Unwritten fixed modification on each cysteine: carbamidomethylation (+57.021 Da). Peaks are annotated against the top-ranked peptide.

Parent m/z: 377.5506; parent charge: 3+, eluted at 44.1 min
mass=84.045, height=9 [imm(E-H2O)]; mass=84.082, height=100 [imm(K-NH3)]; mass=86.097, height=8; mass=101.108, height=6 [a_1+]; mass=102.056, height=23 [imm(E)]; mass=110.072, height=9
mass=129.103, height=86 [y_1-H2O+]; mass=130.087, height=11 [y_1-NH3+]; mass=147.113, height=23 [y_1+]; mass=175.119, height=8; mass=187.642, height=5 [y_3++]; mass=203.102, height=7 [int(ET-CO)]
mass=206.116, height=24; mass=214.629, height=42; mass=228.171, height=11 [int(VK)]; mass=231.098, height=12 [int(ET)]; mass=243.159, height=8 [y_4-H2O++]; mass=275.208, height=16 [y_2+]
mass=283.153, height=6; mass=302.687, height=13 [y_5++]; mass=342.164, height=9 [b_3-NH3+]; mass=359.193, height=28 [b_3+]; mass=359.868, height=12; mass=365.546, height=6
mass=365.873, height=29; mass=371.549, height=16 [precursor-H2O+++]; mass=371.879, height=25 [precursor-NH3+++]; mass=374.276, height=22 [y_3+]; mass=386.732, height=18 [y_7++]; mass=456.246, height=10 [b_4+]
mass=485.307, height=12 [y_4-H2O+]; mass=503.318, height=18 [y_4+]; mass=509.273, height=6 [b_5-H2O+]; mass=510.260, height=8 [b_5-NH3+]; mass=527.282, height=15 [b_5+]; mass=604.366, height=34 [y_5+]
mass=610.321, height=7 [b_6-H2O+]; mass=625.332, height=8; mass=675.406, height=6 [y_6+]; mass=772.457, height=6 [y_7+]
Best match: KETPATEVKK [0.90]
Calculated mass: 1129.6343 Da
Explained intensity: 79%
Bonds covered: 7 of 9
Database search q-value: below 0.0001
Residues whose order the peaks leave open: K1-T3

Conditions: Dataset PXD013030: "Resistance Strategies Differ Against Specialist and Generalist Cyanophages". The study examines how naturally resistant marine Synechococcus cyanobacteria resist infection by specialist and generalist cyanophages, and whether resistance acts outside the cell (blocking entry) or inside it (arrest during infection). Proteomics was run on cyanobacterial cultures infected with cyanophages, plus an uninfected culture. The sample: organism: Synechococcus; treatment: cyanophage infection. The sample was digested using trypsin. The mass spectrometer used was Q Exactive, with HCD as the fragmentation method.